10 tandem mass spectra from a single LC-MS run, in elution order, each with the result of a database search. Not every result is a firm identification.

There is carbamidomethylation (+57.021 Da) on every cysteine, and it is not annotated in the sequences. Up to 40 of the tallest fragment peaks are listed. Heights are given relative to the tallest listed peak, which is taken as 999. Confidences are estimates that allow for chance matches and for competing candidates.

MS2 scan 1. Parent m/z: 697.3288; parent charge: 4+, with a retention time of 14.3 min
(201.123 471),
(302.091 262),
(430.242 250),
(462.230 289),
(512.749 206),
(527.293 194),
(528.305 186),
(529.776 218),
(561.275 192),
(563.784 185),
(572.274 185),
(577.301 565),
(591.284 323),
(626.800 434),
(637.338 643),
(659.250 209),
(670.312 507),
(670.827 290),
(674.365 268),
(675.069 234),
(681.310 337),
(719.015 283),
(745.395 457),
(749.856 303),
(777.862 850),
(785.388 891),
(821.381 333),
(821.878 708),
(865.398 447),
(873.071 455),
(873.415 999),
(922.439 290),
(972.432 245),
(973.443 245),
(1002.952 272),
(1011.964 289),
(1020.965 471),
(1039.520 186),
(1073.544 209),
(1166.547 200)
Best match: APPQTHLPSGASSGTGSASATHGGGSPPGTR with an M+1 precursor (90%)
Chemical formula: C114H181N39O43
Matched intensity: 57%
Cleavages seen: 12 of 30
Source protein: Large proline-rich protein BAG6 (BAG6, P46379)
Residues: 88-118
Organism: Homo sapiens
Ion assignments:
ion	m/z
b20-NH3++	873.415
y9	785.388
y18++	777.862
y19++ isotope	821.878
y15++	670.312
y24++	1020.965
b7	745.395
y29+++	873.071
y14++	626.800
y19++	821.381
y13++	591.284
y10	922.439
y24-H2O++	1011.964
y4	430.242
y23++	972.432
y5	527.293
internal PPQTH	561.275
b11-H2O	1039.520
b12-H2O++	563.784

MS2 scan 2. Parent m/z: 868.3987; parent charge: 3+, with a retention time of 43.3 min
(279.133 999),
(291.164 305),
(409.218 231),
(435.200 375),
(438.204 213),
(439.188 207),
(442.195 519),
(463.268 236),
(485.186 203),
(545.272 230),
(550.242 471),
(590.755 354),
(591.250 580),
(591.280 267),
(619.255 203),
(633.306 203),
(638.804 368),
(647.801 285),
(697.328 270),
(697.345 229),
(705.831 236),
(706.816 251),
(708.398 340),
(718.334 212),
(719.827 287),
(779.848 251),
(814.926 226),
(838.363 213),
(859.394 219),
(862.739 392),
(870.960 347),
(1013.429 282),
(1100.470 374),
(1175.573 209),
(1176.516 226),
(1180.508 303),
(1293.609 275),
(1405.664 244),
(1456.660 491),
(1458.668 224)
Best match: GIDSEGHAANFVETEQIVHYN[+0.9840]GSK (70%); or another sequence or form (30%)
Ion assignments:
ion	m/z
b12-NH3++	591.250
b11++	550.242
p-NH3+++	862.739
y11++	638.804
y3	291.164
y12	1405.664
b14-H2O++	705.831
b22-H2O++	1176.516
b9	838.363
y10	1175.573

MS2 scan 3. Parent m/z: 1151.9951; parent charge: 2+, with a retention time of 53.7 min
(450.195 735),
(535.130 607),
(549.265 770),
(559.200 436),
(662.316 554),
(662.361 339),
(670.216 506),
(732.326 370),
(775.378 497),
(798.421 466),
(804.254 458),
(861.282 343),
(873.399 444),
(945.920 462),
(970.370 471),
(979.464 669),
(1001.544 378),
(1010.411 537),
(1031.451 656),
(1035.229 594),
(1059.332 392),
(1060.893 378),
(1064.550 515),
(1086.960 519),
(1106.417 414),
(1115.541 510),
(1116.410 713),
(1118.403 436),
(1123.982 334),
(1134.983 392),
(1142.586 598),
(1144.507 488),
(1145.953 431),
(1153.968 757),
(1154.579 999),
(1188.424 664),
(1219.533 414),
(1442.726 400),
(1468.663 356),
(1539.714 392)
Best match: SSFQVLNNPQAQQGCSCGSSF (65%); or another sequence or form (35%)
Ion assignments:
ion	m/z
b5	549.265
b4	450.195
y11	1188.424
b10	1115.541
y7	804.254
b8-NH3	873.399
b13	1442.726
y8	861.282
b6	662.361

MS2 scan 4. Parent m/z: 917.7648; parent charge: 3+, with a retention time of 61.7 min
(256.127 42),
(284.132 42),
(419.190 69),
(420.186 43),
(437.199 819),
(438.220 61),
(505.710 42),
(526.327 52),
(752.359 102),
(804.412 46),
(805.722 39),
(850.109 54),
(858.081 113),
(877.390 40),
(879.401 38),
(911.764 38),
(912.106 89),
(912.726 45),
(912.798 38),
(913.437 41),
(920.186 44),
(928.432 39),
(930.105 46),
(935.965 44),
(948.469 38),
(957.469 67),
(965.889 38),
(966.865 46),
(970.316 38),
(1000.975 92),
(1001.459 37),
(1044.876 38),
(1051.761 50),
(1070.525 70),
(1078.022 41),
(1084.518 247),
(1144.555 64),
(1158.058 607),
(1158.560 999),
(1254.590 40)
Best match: AEVLIHNNADGTYHITYSPAFPGTY (60%); or another sequence or form (40%)
Ion assignments:
ion	m/z
b21++ isotope	1158.560
y4	437.199
b21++	1158.058
b20++	1084.518
y7	752.359
p-NH3+++	912.106
y4-H2O	419.190
b5	526.327
internal SPA	256.127
p-H2O+++	911.764

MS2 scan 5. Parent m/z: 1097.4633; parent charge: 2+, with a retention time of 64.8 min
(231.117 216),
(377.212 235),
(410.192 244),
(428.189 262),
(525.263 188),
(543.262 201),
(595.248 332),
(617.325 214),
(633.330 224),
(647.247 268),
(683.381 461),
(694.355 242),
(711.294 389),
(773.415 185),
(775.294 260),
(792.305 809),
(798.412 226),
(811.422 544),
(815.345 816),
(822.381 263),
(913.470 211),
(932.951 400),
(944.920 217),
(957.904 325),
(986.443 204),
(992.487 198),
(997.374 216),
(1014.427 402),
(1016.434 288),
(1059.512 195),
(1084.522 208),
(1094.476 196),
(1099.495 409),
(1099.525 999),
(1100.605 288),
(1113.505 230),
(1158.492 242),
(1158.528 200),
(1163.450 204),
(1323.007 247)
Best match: NYDGDVQSDSVAQGYGSLGMM (65%); or another sequence or form (35%)
Ion assignments:
ion	m/z
y8	815.345
b7	792.305
y10	1014.427
y6	595.248
b7-NH3	775.294
y11	1113.505
b11-NH3	1163.450

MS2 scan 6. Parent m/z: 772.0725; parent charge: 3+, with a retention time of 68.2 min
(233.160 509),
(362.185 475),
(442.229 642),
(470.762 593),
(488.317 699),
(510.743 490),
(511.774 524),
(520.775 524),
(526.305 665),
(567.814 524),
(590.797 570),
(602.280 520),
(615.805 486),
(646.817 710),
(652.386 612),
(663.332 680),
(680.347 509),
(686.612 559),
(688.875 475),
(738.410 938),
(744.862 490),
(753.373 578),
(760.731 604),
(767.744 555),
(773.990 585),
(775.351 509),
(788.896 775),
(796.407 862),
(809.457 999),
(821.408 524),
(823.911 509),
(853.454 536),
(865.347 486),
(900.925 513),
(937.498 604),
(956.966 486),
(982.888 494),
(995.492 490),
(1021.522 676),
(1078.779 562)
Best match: QIEAHLDTLINEQASYVLTR (85%); or another sequence or form (15%)
Chemical formula: C101H164N28O34
Matched intensity: 36%
Cleavages seen: 7 of 19
Source protein: Conserved oligomeric Golgi complex subunit 6 (COG6, Q9Y2V7)
Residues: 528-547
Organism: Homo sapiens
Ion assignments:
ion	m/z
y7	809.457
y6	738.410
b14++	788.896
y4	488.317
b9	1021.522
b4	442.229
y8	937.498
b13++	753.373
y10++	590.797
b10++	567.814
b12-H2O++	680.347
b15-NH3++	823.911
b13-NH3++	744.862

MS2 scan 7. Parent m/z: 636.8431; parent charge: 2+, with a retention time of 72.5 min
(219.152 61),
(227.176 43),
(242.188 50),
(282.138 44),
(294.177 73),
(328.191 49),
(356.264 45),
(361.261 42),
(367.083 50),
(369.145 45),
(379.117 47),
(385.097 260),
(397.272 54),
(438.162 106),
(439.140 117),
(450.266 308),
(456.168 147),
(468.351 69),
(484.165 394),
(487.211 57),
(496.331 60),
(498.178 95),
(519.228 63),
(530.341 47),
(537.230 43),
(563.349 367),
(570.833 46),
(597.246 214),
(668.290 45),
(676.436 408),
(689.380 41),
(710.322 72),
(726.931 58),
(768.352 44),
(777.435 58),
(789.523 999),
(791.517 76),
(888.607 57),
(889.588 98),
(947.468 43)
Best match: D[-18.0106]GDDVIIIGVFK (30%); or DGD[-18.0106]DVIIIGVFK (30%); or DGDD[-18.0106]VIIIGVFK (30%)
Source protein: Protein disulfide-isomerase A4 (PDIA4, P13667)
Residues: 302-313
Organism: Homo sapiens
Ion assignments, assuming the first:
ion	m/z
y7	789.523
y6	676.436
b5	484.165
y5	563.349
y4	450.266
b4	385.097
b6	597.246
a5	456.168
y2	294.177
b7	710.322
b4-H2O	367.083

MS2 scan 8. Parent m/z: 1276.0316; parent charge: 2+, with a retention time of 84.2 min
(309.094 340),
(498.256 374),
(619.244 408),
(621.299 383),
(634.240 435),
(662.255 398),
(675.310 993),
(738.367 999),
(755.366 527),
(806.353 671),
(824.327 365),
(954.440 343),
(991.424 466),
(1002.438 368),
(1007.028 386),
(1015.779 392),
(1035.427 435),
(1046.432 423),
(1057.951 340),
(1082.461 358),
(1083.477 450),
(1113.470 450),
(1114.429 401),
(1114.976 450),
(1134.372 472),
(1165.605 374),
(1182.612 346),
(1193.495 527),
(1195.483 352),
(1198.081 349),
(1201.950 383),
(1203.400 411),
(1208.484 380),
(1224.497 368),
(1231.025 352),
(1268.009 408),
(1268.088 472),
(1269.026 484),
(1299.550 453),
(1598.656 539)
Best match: MPFGELMFESSSSCGWVHGVCF (70%); or another sequence or form (30%)
Ion assignments:
ion	m/z
b6	675.310
b7	806.353
y14	1598.656
b21++	1193.495
b20++	1113.470
b18++	1035.427
y10	1208.484
b9	1082.461

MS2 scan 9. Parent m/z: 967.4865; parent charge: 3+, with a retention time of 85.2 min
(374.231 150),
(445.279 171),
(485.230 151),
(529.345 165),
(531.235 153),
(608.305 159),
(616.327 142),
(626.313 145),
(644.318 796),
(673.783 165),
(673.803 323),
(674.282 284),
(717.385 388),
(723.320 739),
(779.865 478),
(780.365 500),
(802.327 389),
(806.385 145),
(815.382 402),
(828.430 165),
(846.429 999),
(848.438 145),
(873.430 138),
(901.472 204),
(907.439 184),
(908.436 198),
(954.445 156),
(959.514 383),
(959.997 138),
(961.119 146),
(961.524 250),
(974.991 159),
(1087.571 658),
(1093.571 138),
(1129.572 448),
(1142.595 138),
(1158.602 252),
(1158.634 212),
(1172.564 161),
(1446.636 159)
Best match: AISSGDLPCMENAVLALAQIENSAAVQK (90%)
Chemical formula: C122H206N34O43S2
Matched intensity: 39%
Cleavages seen: 8 of 27
Source protein: Guanylate-binding protein 1 (GBP1, P32455)
Residues: 303-330
Organism: Homo sapiens
Ion assignments:
ion	m/z
y8	846.429
b7	644.318
y10	1087.571
y7	717.385
y9	959.514
y11	1158.602
y4	445.279
y8-H2O	828.430
b6	531.235
internal QIEN	485.230
b7-H2O	626.313
a7	616.327

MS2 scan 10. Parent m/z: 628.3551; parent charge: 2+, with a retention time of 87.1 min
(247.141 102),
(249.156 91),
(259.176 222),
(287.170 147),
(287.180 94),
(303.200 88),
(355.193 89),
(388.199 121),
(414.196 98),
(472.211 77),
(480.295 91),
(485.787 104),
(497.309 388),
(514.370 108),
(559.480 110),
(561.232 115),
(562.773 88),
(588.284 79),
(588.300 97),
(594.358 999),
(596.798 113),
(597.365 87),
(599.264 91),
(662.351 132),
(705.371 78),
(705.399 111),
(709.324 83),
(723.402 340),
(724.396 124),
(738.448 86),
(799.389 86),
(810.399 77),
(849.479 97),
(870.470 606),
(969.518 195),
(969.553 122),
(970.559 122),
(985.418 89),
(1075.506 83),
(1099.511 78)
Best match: [+26.0157]-IFVFEPPPGVK (85%); or another sequence or form (15%)
Matched intensity: 54%
Cleavages seen: 6 of 10
Source protein: Cytoplasmic dynein 1 heavy chain 1 (DYNC1H1, Q14204)
Residues: 4144-4154
Organism: Homo sapiens
Ion assignments:
ion	m/z
y6	594.358
y8	870.470
y5	497.309
y7	723.402
a2	259.176
b5	662.351
y9	969.553
y9 isotope	970.559
y7-H2O	705.399
b2	287.180
y5++	249.156
y3	303.200

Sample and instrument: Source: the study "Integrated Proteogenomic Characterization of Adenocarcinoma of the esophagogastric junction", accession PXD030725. The sample was taken from Homo sapiens. Recorded for this sample: material: esophagogastric junction tissue. Proteins were cut into peptides with trypsin. The data come from autoflex.